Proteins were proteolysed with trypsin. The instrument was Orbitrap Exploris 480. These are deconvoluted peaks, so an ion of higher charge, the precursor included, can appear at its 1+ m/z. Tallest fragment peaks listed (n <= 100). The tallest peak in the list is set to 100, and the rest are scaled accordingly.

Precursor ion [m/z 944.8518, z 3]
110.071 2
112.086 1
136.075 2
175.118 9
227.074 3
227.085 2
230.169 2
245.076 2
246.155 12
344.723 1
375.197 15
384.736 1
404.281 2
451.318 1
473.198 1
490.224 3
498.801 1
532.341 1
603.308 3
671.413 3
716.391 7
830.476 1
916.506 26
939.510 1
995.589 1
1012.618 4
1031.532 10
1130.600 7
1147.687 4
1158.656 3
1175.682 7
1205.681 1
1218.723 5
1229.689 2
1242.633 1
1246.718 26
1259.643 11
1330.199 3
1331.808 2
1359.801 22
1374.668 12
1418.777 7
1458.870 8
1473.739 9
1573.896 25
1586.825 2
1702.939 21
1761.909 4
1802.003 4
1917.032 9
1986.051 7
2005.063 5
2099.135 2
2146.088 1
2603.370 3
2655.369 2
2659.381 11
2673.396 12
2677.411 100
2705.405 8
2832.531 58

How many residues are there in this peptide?
The peptide has 22 residues.

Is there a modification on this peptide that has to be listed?
Yes, the peptide carries a TMTpro tag on the N-terminus.

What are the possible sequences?
(tmtpro)-VQRPLNYAIVDEVDSILIDEAR (99%)

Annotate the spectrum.
* 2832.531 = precursor
* 916.506 = y8
* 1246.718 = b8
* 1573.896 = b11
* 1359.801 = b9
* 1702.939 = b12
* 375.197 = y3
* 246.155 = y2
* 1374.668 = y12
* 1259.643 = y11
* 1031.532 = y9
* 1917.032 = b14
* 175.118 = y1
* 1473.739 = y13
* 1458.870 = b10
* 1175.682 = b7
* 1986.051 = b15-H2O
* 1130.600 = y10
* 716.391 = y6
* 1218.723 = a8
* 1802.003 = b13
* 1147.687 = a7
* 1012.618 = b6
* 1158.656 = b7-NH3
* 671.413 = b3-NH3
* 603.308 = y5
* 490.224 = y4
* 245.076 = int(DE)
* 2099.135 = b16-H2O
* 1586.825 = y14
* 136.075 = Imm-Y
* 1331.808 = a9
* 404.281 = b1
* 344.723 = b3++
* 384.736 = b4-NH3++
* 995.589 = b6-NH3
* 532.341 = b2
* 112.086 = Imm-R-NH3
* 473.198 = y4-NH3

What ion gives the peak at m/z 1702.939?
The ion b12 accounts for m/z 1702.939: the first 12 residues (VQRPLNYAIVDE), charge 1+.